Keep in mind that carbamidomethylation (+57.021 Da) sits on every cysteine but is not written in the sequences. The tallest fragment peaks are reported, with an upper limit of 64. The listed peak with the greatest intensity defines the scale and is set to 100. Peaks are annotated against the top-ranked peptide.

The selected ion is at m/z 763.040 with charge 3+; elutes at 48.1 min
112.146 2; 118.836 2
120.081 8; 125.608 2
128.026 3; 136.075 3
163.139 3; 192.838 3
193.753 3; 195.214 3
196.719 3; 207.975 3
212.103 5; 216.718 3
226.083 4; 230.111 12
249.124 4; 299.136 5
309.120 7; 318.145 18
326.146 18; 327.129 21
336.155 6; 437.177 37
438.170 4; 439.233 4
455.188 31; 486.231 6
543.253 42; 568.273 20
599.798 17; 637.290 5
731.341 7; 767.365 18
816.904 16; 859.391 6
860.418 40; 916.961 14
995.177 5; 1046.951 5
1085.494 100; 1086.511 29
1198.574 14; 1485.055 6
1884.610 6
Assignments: y7 731.341, y8 +Q 859.391, y10 +PE 1085.494, y10^2 543.253, y11 +L 1198.574, y11^2 599.798, y14^2 +STF 767.365, y15^2 +V 816.904, y16^2 +S 860.418, y17^2 +L 916.961, b2 +[-17.0265]-QN 226.083, b3 +T 327.129, b4 +Q 455.188, b5 +L 568.273, b3-H2O 309.120, b4-H2O 437.177, b6-H2O 637.290, a3 299.136, internal-TQ-H2O 212.103, internal-TQ 230.111, internal-TF 249.124, internal-STF-H2O 318.145, internal-STF 336.155, imm. F 120.081
Proposed peptides:
  [-17.0265]-QNTQLSVSTFLPEQSSHGTSR (confident)
PTMs: cyclisation to pyroglutamate on the N-terminus; Molecular formula: C96H151N29O36; Precursor neutral mass: 2286.098 Da; Residues whose order the peaks leave open: Q1-N2, S8-F10, P12-E13, S15-R21

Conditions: Sample: Homo sapiens. Fragmentation | HCD.